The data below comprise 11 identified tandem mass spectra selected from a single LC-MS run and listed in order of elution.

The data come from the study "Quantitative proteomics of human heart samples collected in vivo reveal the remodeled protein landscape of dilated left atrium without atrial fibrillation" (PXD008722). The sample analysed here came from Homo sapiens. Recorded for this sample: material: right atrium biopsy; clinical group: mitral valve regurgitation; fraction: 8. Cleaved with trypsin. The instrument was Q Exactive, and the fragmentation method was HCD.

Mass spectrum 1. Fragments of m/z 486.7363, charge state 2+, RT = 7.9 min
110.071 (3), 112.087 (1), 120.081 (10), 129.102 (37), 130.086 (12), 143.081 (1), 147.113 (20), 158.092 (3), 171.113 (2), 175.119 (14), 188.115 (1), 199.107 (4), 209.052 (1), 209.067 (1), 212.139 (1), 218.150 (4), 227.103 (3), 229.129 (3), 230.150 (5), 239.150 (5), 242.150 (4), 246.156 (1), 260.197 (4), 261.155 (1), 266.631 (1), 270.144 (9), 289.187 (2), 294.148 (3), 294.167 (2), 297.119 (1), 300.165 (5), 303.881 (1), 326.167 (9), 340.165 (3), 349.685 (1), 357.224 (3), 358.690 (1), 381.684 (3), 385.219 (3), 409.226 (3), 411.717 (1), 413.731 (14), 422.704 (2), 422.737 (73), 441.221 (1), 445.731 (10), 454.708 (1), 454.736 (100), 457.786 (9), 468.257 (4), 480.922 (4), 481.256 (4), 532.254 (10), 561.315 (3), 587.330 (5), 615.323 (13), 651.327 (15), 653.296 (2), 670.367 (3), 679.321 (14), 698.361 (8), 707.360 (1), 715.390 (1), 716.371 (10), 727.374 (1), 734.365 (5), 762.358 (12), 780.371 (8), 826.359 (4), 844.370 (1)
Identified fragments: Imm-R-NH3 (112.087) | Imm-F (120.081) | y1-H2O (129.102) | y1-NH3 (130.086) | y1 (147.113) | y2-CH4SO (230.150) | b2-NH3 (239.150) | b4²⁺ (266.631) | y2 (294.148) | b5²⁺ (340.165) | a3 (357.224) | b3 (385.219) | y3 (441.221) | prec-CH4SO²⁺ (454.736) | b4-CH4SO (468.257) | b4 (532.254) | b5-CH4SO (615.323) | a5 (651.327) | y5-CH4SO (653.296) | b5 (679.321) | b6-CH4SO (762.358) | b6 (826.359)
Possible sequences: {"VREM[Oxidation]FM[Oxidation]K": "98%"}
Mods: oxidation on M4 and oxidation on M6
Monoisotopic mass: 971.4569 Da

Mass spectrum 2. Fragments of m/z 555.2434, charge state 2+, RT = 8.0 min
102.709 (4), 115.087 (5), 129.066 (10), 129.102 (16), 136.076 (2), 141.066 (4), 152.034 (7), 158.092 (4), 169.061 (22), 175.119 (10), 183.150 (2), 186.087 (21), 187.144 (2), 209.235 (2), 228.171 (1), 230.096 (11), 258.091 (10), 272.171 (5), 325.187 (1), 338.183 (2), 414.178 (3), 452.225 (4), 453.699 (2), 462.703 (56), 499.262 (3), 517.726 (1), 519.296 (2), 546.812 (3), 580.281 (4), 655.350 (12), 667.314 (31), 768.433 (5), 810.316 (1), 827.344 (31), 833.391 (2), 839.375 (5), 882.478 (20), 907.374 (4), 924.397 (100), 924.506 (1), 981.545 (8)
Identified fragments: Imm-Y (136.076) | a2 (158.092) | b2-NH3 (169.061) | y1 (175.119) | b2 (186.087) | internal PC[Carbamidomethyl]-CO (230.096) | internal PC[Carbamidomethyl] (258.091) | y2 (338.183) | y6²⁺ (414.178) | y3 (452.225) | y7-H2O²⁺ (453.699) | y7²⁺ (462.703) | y8-H2O²⁺ (517.726) | y4 (580.281) | y5 (667.314) | y6-NH3 (810.316) | y6 (827.344) | y7-NH3 (907.374) | y7 (924.397)
Possible sequences: {"GQPC[Carbamidomethyl]SQNYR": "99%"}
Mods: carbamidomethylation on C4
Monoisotopic mass: 1108.4720 Da

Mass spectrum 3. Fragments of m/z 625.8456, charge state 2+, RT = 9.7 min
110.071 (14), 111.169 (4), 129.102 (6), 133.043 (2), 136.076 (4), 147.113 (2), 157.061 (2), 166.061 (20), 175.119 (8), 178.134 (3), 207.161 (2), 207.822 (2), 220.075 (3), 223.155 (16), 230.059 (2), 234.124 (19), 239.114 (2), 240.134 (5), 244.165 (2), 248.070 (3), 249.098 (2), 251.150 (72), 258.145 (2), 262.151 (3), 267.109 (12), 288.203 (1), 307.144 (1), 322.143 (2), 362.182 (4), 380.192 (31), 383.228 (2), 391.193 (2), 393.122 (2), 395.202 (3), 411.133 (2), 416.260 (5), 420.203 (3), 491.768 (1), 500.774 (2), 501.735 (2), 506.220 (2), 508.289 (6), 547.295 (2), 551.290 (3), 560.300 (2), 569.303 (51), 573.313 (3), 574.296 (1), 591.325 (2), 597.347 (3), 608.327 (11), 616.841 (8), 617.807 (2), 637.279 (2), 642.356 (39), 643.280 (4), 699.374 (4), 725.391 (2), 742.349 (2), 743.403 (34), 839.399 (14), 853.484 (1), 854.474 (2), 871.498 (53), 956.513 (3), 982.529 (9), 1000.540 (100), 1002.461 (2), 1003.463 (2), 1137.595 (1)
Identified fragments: Imm-H (110.071) | y1 (175.119) | a2 (223.155) | internal HE-CO (239.114) | internal EK-H2O (240.134) | internal HE-H2O (249.098) | b2 (251.150) | internal EK (258.145) | internal HE (267.109) | y2 (288.203) | b3-H2O (362.182) | b3 (380.192) | internal HEK (395.202) | y3 (416.260) | y8-H2O²⁺ (491.768) | y8²⁺ (500.774) | b4 (508.289) | y9-H2O²⁺ (560.300) | y9²⁺ (569.303) | b5-H2O (591.325) | prec-H2O²⁺ (616.841) | y5 (642.356) | y6-H2O (725.391) | y6 (743.403) | y7-H2O (853.484) | y7-NH3 (854.474) | y7 (871.498) | y8-H2O (982.529) | y8 (1000.540) | y9 (1137.595)
Possible sequences: {"LHEKTPEQLR": "99%"}
Mods: none
Monoisotopic mass: 1249.6779 Da

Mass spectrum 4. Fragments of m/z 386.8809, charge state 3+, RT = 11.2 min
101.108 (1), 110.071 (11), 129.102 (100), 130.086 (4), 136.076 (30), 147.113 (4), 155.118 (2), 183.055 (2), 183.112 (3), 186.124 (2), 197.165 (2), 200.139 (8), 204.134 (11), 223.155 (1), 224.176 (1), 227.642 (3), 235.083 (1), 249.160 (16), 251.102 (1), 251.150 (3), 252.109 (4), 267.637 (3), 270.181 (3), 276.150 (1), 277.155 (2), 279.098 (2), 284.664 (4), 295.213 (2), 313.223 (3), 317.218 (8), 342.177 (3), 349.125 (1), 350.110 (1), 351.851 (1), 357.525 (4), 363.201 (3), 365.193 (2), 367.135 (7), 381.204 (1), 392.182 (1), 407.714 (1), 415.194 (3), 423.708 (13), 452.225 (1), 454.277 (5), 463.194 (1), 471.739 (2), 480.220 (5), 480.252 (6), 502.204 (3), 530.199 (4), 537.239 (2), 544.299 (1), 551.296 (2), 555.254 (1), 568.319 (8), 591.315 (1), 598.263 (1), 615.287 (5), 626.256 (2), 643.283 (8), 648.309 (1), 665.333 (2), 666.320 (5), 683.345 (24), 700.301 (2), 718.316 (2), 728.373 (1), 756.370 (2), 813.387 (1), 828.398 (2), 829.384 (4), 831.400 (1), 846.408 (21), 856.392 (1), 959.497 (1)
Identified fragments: Imm-K (101.108) | Imm-H (110.071) | y1-H2O (129.102) | y1-NH3 (130.086) | Imm-Y (136.076) | y1 (147.113) | b2-NH3 (183.112) | y2-H2O (186.124) | b2 (200.139) | y2 (204.134) | internal HL-CO (223.155) | y4²⁺ (227.642) | internal LY-CO (249.160) | internal YD-CO (251.102) | internal HL (251.150) | internal NH (252.109) | y5-NH3²⁺ (276.150) | internal LY (277.155) | internal YD (279.098) | y5²⁺ (284.664) | b3-H2O (295.213) | b3 (313.223) | y3 (317.218) | y6²⁺ (342.177) | y9³⁺ (363.201) | internal NHL (365.193) | internal DNH (367.135) | prec-NH3³⁺ (381.204) | internal LYD (392.182) | y7-NH3²⁺ (415.194) | y7²⁺ (423.708) | y4 (454.277) | y8-NH3²⁺ (471.739) | internal DNHL (480.220) | y8²⁺ (480.252) | internal YDNH (530.199) | y9²⁺ (544.299) | y5-NH3 (551.296) | y5 (568.319) | b5 (591.315) | y6-H2O (665.333) | y6-NH3 (666.320) | y6 (683.345) | y7-H2O (828.398) | y7-NH3 (829.384) | y7 (846.408) | y8 (959.497)
Possible sequences: {"AKLYDNHLGK": "99%"}
Mods: none
Monoisotopic mass: 1157.6193 Da

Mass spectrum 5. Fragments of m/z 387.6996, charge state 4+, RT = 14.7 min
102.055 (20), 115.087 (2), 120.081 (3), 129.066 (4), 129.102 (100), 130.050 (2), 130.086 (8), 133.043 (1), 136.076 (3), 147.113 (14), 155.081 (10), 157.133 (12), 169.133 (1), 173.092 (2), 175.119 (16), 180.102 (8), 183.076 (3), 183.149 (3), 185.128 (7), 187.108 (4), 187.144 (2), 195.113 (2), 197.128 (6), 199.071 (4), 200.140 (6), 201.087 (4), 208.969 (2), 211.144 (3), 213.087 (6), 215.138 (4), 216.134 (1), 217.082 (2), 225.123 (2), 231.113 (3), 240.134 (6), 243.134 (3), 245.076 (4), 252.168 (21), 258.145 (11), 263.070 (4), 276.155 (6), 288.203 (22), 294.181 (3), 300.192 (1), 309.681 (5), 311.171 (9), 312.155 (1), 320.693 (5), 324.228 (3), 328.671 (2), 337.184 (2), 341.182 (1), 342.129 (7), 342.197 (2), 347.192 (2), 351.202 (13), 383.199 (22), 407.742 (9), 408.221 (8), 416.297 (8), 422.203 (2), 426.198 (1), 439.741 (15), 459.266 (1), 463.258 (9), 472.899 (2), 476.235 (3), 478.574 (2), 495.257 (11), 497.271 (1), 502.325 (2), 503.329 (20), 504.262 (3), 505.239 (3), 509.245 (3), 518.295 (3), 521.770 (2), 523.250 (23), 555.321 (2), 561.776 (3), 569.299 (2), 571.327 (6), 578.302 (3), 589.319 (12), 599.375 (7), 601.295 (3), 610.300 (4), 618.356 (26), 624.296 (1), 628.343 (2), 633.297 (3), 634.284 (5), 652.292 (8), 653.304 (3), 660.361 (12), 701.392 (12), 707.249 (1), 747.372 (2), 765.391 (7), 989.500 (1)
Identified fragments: a1 (102.055) | a2 (173.092) | y1 (175.119) | b2-H2O (183.076) | y3-NH3²⁺ (200.140) | b2 (201.087) | internal PD (213.087) | internal EL-CO (215.138) | internal SK (216.134) | internal DE-CO (217.082) | internal EL-H2O (225.123) | internal EL (243.134) | internal DE (245.076) | y4²⁺ (252.168) | internal M[Oxidation]D (263.070) | y2 (288.203) | y5²⁺ (309.681) | b3-H2O (311.171) | b3-NH3 (312.155) | internal KPD (341.182) | internal PDE (342.129) | y6-CH4SO²⁺ (351.202) | y6²⁺ (383.199) | y7-CH4SO²⁺ (407.742) | b4-H2O (408.221) | y3 (416.297) | y7²⁺ (439.741) | y8-H2O²⁺ (495.257) | y4 (503.329) | y8²⁺ (504.262) | b5-H2O (523.250) | y9²⁺ (561.776) | y10-CH4SO²⁺ (578.302) | y10-H2O²⁺ (601.295) | y10²⁺ (610.300) | y5 (618.356) | b6-H2O (652.292) | y6-CH4SO (701.392) | y6 (765.391) | y8-H2O (989.500)
Possible sequences: {"EAKPDELM[Oxidation]DSKLR": "98%"}
Mods: oxidation on M8
Monoisotopic mass: 1546.7661 Da

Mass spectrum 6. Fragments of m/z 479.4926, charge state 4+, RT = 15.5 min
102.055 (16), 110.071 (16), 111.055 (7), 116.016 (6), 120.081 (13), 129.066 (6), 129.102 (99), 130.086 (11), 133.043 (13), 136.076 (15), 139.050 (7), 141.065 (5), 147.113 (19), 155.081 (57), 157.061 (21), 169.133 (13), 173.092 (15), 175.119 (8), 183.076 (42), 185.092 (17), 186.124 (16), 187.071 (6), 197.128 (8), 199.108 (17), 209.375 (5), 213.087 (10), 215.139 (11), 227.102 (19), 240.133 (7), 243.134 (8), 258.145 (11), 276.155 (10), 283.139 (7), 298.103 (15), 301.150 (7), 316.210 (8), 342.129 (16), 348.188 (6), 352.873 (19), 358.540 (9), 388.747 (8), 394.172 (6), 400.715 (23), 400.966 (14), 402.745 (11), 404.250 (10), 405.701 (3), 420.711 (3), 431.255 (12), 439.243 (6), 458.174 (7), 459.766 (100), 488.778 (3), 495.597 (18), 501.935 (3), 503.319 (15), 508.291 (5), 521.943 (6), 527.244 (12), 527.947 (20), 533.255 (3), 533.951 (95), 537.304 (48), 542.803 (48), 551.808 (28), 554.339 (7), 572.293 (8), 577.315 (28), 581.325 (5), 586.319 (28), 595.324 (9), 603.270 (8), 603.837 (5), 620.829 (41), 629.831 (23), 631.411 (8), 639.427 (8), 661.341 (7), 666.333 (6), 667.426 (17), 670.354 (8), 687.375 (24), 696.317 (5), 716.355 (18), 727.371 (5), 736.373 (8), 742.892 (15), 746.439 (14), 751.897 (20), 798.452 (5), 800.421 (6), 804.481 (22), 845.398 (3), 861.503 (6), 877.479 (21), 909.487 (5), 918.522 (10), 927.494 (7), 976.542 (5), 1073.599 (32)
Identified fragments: a1 (102.055) | y1-H2O (129.102) | y1-NH3 (130.086) | y1 (147.113) | a2 (173.092) | b2-H2O (183.076) | y2-H2O (258.145) | y2 (276.155) | b3-H2O (298.103) | internal DGK (301.150) | y5²⁺ (316.210) | internal DPE (342.129) | y9³⁺ (358.540) | y14⁴⁺ (400.715) | y14⁴⁺ M+1 (400.966) | y3 (404.250) | y7²⁺ (439.243) | y8²⁺ (488.778) | y4 (503.319) | internal PEDGK (527.244) | y14³⁺ (533.951) | y9²⁺ (537.304) | y15³⁺ (572.293) | y5 (631.411) | internal PVMDKV (670.354) | y12²⁺ (687.375) | y13-H2O²⁺ (742.892) | y6 (746.439) | y13²⁺ (751.897) | y14²⁺ (800.421) | y7 (877.479) | y8 (976.542) | y9 (1073.599)
Possible sequences: {"EADPEDGKPVMDKVKEK": "99%"}
Mods: none
Monoisotopic mass: 1913.9404 Da

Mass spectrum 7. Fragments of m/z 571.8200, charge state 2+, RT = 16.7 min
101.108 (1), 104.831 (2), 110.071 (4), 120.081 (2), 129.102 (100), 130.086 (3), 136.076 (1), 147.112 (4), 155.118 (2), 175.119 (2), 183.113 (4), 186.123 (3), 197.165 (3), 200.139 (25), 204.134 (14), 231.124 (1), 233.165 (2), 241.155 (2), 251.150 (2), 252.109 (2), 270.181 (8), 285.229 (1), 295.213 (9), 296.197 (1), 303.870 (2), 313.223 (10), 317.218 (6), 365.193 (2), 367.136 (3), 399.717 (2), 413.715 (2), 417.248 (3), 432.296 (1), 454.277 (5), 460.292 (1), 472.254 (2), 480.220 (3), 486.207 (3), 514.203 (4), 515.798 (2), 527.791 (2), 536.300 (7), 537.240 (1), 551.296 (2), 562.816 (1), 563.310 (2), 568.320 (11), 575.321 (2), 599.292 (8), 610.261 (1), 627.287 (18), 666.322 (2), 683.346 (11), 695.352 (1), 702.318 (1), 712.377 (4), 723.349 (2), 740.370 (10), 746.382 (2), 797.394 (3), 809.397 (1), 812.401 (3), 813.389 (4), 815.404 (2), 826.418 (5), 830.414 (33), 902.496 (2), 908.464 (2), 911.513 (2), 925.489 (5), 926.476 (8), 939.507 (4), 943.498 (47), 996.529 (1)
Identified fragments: Imm-K (101.108) | Imm-H (110.071) | Imm-F (120.081) | y1-H2O (129.102) | y1-NH3 (130.086) | y1 (147.112) | b2-NH3 (183.113) | y2-H2O (186.123) | b2 (200.139) | y2 (204.134) | internal HL (251.150) | internal NH (252.109) | a3 (285.229) | b3-H2O (295.213) | b3-NH3 (296.197) | b3 (313.223) | y3 (317.218) | internal NHL (365.193) | internal DNH (367.136) | b7²⁺ (413.715) | a4 (432.296) | y4 (454.277) | b4 (460.292) | y8²⁺ (472.254) | internal DNHL (480.220) | internal FDNH (514.203) | y9-NH3²⁺ (527.791) | y9²⁺ (536.300) | y5-NH3 (551.296) | prec-H2O²⁺ (562.816) | prec-NH3²⁺ (563.310) | y5 (568.320) | b5 (575.321) | y6-NH3 (666.322) | y6 (683.346) | b7-NH3 (809.397) | y7-H2O (812.401) | y7-NH3 (813.389) | b7 (826.418) | y7 (830.414) | a8 (911.513) | y8-H2O (925.489) | y8-NH3 (926.476) | b8 (939.507) | y8 (943.498) | b9 (996.529)
Possible sequences: {"AKLFDNHLGK": "99%"}
Mods: none
Monoisotopic mass: 1141.6244 Da

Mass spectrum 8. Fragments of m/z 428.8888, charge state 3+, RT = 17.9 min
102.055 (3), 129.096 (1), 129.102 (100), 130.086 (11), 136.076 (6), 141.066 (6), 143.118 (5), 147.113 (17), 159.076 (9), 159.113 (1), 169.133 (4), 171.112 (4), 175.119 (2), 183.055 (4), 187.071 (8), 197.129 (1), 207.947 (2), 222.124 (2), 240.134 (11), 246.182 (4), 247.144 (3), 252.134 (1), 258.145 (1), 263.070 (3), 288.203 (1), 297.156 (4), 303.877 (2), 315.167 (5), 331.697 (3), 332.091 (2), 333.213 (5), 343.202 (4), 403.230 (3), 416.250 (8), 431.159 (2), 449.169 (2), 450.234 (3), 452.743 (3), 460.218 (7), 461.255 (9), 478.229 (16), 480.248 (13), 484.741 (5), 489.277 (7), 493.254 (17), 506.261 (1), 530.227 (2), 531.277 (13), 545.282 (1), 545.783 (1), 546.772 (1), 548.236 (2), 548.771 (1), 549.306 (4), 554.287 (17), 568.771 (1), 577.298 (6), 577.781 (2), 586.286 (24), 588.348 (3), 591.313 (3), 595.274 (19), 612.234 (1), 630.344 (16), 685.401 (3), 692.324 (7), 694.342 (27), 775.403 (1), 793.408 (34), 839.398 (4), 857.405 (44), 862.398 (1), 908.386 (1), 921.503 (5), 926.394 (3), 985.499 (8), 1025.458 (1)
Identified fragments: Imm-E (102.055) | y1-H2O (129.102) | y1-NH3 (130.086) | Imm-Y (136.076) | a2 (143.118) | y1 (147.113) | b2 (171.112) | y2 (246.182) | internal GEK-H2O (297.156) | internal GEK (315.167) | y3 (333.213) | y4-CH4SO (416.250) | internal VDM[Oxidation]S (449.169) | y8-CH4SO²⁺ (461.255) | internal GEKY (478.229) | y4 (480.248) | y8-NH3²⁺ (484.741) | y8²⁺ (493.254) | internal KYVD (506.261) | y5-CH4SO (531.277) | y9-H2O²⁺ (548.771) | y10-CH4SO²⁺ (554.287) | y10²⁺ (586.286) | b5 (591.313) | y5 (595.274) | y6-CH4SO (630.344) | y6 (694.342) | y7-CH4SO (793.408) | y7-H2O (839.398) | y7 (857.405) | y8-CH4SO (921.503) | y8 (985.499)
Possible sequences: {"IGEKYVDM[Oxidation]SVK": "99%"}
Mods: oxidation on M8
Monoisotopic mass: 1283.6431 Da

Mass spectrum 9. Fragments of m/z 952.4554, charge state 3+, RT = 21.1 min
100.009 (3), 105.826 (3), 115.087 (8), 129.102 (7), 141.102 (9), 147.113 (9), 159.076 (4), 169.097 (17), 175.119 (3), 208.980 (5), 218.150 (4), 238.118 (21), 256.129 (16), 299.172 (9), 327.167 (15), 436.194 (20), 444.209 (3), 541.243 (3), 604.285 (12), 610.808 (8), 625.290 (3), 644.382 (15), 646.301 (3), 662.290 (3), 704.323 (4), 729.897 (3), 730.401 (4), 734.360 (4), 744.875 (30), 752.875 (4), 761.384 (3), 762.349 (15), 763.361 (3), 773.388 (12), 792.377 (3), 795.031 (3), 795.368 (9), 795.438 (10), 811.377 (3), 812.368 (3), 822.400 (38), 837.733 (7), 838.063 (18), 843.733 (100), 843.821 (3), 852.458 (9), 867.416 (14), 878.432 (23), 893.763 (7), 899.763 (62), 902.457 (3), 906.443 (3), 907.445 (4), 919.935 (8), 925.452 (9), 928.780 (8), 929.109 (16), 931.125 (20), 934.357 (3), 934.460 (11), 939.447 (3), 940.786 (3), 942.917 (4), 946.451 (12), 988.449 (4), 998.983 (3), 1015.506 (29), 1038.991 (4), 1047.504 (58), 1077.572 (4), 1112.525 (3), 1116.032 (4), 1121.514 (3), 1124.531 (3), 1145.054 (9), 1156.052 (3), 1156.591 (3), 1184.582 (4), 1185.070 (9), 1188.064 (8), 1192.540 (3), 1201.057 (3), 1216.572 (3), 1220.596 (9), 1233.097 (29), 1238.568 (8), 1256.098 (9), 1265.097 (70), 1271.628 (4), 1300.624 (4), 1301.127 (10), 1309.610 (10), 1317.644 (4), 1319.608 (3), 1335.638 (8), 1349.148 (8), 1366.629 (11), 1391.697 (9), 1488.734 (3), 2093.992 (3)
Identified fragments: y1-H2O (129.102) | y1 (147.113) | b2 (159.076) | y2 (218.150) | b3-H2O (238.118) | b3 (256.129) | a4 (299.172) | b4 (327.167) | internal PGSGH (436.194) | y11²⁺ (610.808) | b8 (625.290) | y6 (644.382) | b16²⁺ (704.323) | a9 (734.360) | b9 (762.349) | y26³⁺ (867.416) | y27³⁺ (899.763) | y18-CH4SO²⁺ (902.457) | y18-H2O²⁺ (925.452) | y28³⁺ (928.780) | y28³⁺ M+1 (929.109) | prec-CH4SO³⁺ (931.125) | y18²⁺ (934.460) | prec-H2O³⁺ (946.451) | b11 (988.449) | y19²⁺ (998.983) | y20-CH4SO²⁺ (1015.506) | y20-NH3²⁺ (1038.991) | y20²⁺ (1047.504) | y21²⁺ (1116.032) | y23²⁺ (1188.064) | y24²⁺ (1216.572) | y11 (1220.596) | y25-CH4SO²⁺ (1233.097) | y25-H2O²⁺ (1256.098) | y25²⁺ (1265.097) | y12-CH4SO (1271.628) | y26²⁺ (1300.624) | y26²⁺ M+1 (1301.127) | b27²⁺ (1319.608) | y12 (1335.638) | y27²⁺ (1349.148) | y20 (2093.992)
Possible sequences: {"ASPAPGSGHPEGPGAHLDM[Oxidation]NSLDRAQAAK": "99%"}
Mods: oxidation on M19
Monoisotopic mass: 2854.3417 Da

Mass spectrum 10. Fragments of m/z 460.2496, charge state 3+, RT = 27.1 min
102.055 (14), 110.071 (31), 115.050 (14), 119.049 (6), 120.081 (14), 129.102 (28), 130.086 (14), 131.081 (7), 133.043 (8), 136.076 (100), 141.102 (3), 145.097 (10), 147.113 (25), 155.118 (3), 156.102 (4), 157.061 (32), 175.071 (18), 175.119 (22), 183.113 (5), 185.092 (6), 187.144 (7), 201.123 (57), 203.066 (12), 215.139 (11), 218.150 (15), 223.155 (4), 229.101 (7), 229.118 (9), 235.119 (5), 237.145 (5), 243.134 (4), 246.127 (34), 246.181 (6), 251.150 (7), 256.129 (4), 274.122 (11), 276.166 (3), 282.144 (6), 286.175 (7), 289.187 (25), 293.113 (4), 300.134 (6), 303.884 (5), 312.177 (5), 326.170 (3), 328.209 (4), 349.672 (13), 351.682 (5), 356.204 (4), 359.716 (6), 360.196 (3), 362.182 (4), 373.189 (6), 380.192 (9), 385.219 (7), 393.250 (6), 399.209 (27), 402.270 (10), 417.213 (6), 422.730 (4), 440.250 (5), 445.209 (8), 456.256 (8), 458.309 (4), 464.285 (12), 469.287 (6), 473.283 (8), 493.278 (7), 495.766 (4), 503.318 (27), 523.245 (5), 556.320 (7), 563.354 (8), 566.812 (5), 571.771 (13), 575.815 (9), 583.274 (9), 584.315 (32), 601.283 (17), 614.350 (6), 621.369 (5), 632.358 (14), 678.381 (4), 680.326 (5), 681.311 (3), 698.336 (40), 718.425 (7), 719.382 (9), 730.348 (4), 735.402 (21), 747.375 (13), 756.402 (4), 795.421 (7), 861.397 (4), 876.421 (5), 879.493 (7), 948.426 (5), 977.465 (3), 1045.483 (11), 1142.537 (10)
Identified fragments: Imm-E (102.055) | y1-H2O (129.102) | y1-NH3 (130.086) | Imm-Y (136.076) | y3²⁺ (145.097) | y1 (147.113) | a2 (201.123) | y2 (218.150) | b2 (229.118) | internal TIA (286.175) | y3 (289.187) | internal RAQ (356.204) | b3 (385.219) | y4 (402.270) | b4 (456.256) | internal IRAQ (469.287) | y5 (503.318) | a5 (556.320) | y10-H2O²⁺ (566.812) | y10²⁺ (575.815) | b5 (584.315) | y6-H2O (614.350) | y6 (632.358) | a6 (719.382) | b6-NH3 (730.348) | b6 (747.375) | y7 (795.421) | b7 (876.421) | b8 (977.465)
Possible sequences: {"DIRAQYETIAAK": "99%"}
Mods: none
Monoisotopic mass: 1377.7252 Da

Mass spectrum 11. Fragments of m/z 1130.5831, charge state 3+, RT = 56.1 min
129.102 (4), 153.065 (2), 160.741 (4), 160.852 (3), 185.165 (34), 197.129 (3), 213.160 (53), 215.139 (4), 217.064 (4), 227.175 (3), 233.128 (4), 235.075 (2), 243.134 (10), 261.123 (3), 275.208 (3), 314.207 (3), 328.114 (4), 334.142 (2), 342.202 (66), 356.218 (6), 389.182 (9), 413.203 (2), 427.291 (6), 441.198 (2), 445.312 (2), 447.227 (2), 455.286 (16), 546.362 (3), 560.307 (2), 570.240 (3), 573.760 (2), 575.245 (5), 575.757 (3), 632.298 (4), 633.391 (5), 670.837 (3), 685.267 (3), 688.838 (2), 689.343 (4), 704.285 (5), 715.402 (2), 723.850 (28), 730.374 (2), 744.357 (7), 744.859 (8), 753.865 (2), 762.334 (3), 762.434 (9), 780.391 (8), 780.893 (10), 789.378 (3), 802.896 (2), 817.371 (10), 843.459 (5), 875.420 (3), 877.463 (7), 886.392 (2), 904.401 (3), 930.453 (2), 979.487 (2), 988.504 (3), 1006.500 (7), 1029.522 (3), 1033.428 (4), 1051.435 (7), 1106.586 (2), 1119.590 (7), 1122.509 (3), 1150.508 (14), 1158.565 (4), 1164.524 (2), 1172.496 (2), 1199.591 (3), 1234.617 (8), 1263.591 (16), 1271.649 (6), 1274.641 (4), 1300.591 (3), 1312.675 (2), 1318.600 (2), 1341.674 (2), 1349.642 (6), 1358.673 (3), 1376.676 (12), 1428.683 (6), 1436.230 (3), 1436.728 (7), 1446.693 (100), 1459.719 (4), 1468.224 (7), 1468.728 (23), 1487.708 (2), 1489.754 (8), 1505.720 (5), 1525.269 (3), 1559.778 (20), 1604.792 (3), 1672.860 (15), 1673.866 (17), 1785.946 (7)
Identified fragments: y1-H2O (129.102) | a2 (185.165) | b2 (213.160) | internal LE-CO (215.139) | internal SM[Oxidation]-H2O (217.064) | internal IL (227.175) | internal PY-CO (233.128) | internal SM[Oxidation] (235.075) | internal LE (243.134) | internal PY (261.123) | y2 (275.208) | a3 (314.207) | internal PDD (328.114) | internal SM[Oxidation]V (334.142) | b3 (342.202) | internal LEL (356.218) | internal PYQ (389.182) | a4 (427.291) | internal LPDD (441.198) | y4 (445.312) | internal LSM[Oxidation]V (447.227) | b4 (455.286) | y5 (546.362) | internal PDDIE (570.240) | internal PYQGE (575.245) | y6 (633.391) | internal PDDIED (685.267) | internal PYQGEE (704.285) | b6 (715.402) | y13²⁺ (723.850) | y7 (762.434) | y14²⁺ (780.391) | y14²⁺ M+1 (780.893) | b7 (843.459) | y8 (877.463) | y9 (1006.500) | b9 (1029.522) | y10 (1119.590) | b10 (1158.565) | y11 (1234.617) | b11 (1271.649) | y12 (1349.642) | b12 (1358.673) | y13-H2O (1428.683) | y26-CH4SO²⁺ (1436.230) | y26-CH4SO²⁺ M+1 (1436.728) | y13 (1446.693) | y26-NH3²⁺ (1459.719) | y26²⁺ (1468.224) | y26²⁺ M+1 (1468.728) | b13-H2O (1487.708) | b13 (1505.720) | y14 (1559.778) | b14 (1604.792) | y15 (1672.860) | y15 M+1 (1673.866) | y16 (1785.946)
Possible sequences: {"VLELPYQGEELSM[Oxidation]VILLPDDIEDESTGLKK": "99%"}
Mods: oxidation on M13
Monoisotopic mass: 3388.7211 Da